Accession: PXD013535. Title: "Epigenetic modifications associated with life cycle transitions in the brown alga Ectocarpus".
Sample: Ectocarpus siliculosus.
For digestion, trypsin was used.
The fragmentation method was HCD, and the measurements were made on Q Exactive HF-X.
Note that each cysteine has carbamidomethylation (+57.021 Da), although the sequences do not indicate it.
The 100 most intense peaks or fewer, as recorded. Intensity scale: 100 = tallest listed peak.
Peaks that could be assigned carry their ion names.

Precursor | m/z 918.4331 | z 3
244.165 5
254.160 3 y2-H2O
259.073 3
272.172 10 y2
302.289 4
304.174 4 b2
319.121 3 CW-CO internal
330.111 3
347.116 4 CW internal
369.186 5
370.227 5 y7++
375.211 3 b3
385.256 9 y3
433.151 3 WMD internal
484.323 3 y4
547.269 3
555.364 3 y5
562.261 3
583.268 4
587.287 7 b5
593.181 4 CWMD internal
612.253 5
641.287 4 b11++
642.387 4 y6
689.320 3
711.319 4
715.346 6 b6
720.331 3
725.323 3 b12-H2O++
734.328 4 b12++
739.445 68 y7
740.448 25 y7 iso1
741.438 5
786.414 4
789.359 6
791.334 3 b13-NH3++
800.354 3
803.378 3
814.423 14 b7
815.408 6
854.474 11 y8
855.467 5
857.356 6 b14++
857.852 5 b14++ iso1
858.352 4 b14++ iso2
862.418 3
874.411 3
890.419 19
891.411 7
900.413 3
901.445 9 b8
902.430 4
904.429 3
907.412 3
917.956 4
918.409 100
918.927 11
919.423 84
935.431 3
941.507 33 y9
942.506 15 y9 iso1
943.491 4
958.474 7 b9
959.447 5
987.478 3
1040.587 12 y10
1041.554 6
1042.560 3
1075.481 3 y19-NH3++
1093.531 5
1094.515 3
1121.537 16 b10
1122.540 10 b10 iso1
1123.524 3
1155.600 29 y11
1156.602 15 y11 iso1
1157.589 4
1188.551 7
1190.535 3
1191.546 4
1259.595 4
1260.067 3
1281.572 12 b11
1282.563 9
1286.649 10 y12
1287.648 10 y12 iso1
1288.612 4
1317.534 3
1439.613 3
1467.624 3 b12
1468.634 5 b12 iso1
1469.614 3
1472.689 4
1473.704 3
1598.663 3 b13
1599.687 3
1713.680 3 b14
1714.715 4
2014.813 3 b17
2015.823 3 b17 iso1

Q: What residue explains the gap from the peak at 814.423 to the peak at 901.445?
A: The gap equals 87.022 and corresponds to serine (S), which has a residue mass of 87.032.

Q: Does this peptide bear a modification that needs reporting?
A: No, none.

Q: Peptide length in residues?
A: Length: 24 residues.

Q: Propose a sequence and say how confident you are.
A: FRAPDQVSGYCWMDVSDPSAVLPR 99%

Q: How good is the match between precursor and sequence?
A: The calculated m/z is 918.4319, so the error is +1.3 ppm.

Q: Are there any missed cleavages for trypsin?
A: The count is 1, after R2.

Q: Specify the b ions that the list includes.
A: b2, b3, b5, b6, b7, b8, b9, b10, b11, b12, b13, b14 and b17.